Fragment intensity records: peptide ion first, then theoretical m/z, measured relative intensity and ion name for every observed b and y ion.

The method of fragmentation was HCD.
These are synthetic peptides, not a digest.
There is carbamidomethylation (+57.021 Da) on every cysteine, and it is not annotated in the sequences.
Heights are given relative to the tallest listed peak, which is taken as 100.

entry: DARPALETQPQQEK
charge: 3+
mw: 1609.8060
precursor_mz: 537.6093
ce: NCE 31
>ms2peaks
(147.11 3) (y1)
(187.07 2) (b2)
(256.13 1) (b5²⁺)
(276.16 2) (y2)
(312.68 2) (b6²⁺)
(315.17 21) (y5²⁺)
(343.17 7) (b3)
(377.20 5) (b7²⁺)
(404.21 8) (y3)
(427.72 9) (b8²⁺)
(511.26 21) (b5)
(532.27 4) (y4)
(624.35 38) (b6)
(629.33 100) (y5)
(753.39 45) (b7)
(757.38 3) (y6)
(854.44 10) (b8)
(858.43 8) (y7)
(982.50 8) (b9)
(987.47 1) (y8)

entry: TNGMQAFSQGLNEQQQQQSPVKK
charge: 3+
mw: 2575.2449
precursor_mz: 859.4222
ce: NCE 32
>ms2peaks
(147.11 12) (y1)
(216.10 58) (b2)
(273.12 100) (b3)
(275.21 28) (y2)
(374.28 3) (y3)
(404.16 6) (b4)
(471.33 51) (y4)
(532.22 4) (b5)
(558.36 33) (y5)
(603.26 5) (b6)
(664.35 3) (y11²⁺)
(686.42 11) (y6)
(721.37 11) (y12²⁺)
(750.32 4) (b7)
(777.92 5) (y13²⁺)
(806.43 22) (y14²⁺)
(814.48 16) (y7)
(870.46 12) (y15²⁺)
(913.97 38) (y16²⁺)
(942.54 18) (y8)
(987.51 28) (y17²⁺)
(1023.02 23) (y18²⁺)
(1070.60 28) (y9)
(1087.05 8) (y19²⁺)
(1152.57 3) (y20²⁺)
(1181.08 5) (y21²⁺)
(1198.65 21) (y10)
(1327.70 13) (y11)
(1441.74 28) (y12)
(1554.82 6) (y13)
(1611.84 22) (y14)
(1826.94 5) (y16)

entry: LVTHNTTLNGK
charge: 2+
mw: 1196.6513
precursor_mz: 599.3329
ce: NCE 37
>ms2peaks
(147.11 33) (y1)
(204.13 100) (y2)
(213.16 60) (b2)
(314.21 6) (b3)
(318.18 66) (y3)
(431.26 21) (y4)
(442.73 88) (y8²⁺)
(451.27 14) (b4)
(493.26 49) (y9²⁺)
(532.31 25) (y5)
(542.79 9) (y10²⁺)
(565.31 17) (b5)
(633.36 41) (y6)
(666.36 15) (b6)
(747.40 99) (y7)
(767.40 17) (b7)
(880.49 7) (b8)
(884.46 36) (y8)
(985.51 39) (y9)
(994.53 4) (b9)
(1051.55 3) (b10)
(1084.57 2) (y10)